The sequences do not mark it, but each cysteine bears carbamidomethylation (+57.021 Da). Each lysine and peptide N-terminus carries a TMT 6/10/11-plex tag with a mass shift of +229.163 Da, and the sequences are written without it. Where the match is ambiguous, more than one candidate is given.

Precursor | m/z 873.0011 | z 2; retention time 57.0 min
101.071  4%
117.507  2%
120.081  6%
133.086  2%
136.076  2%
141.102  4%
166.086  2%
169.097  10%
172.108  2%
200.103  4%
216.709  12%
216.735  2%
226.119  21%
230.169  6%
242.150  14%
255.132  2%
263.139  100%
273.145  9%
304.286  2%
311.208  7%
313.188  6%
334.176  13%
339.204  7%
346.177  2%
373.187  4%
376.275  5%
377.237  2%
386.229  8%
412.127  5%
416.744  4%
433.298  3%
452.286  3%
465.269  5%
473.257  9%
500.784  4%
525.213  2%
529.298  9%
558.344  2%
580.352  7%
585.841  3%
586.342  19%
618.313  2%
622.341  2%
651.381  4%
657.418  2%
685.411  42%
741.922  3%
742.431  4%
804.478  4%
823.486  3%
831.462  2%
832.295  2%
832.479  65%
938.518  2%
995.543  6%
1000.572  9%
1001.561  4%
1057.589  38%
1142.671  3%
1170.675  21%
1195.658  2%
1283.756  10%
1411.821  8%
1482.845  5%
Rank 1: NEIVFPAGILQAPF (confidence 99%)
Modified residues: only the fixed ones
Molecular formula: C81[13C]4H130N17[15N]O21
Precursor mass error: +6.5 ppm
Bonds covered: 11 of 13
Measured neutral mass: 1743.988 Da
Fragment ions: 101.07 [Q immonium], 120.08 [F immonium], 141.10 [int PA-CO], 166.09 [y1], 169.10 [int PA], 172.11 [int QA-CO], 200.10 [int QA], 226.12 [int PAG], 230.17 [whole tag], 242.15 [int LQ], 263.14 [y2], 313.19 [int LQA], 334.18 [y3], 339.20 [int PAGI], 373.19 [int FPAG], 452.29 [int PAGIL], 473.26 [b2], 558.34 [a3], 586.34 [b3], 657.42 [a4], 685.41 [b4], 804.48 [a5], 832.48 [b5], 1000.57 [b7], 1057.59 [b8], 1170.68 [b9], 1283.76 [b10], 1411.82 [b11], 1482.85 [b12]

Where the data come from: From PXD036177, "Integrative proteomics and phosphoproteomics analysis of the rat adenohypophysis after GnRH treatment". The origin of the sample is Rattus norvegicus. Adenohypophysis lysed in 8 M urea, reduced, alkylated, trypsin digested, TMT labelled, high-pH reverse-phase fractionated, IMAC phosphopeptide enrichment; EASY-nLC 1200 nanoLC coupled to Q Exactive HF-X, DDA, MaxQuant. Sample details: material: adenohypophysis; multiplexed conditions: negative control and GnRH (gonadorelin) treated. Enzyme used for proteolysis: trypsin. The technique used to fragment the peptides was HCD.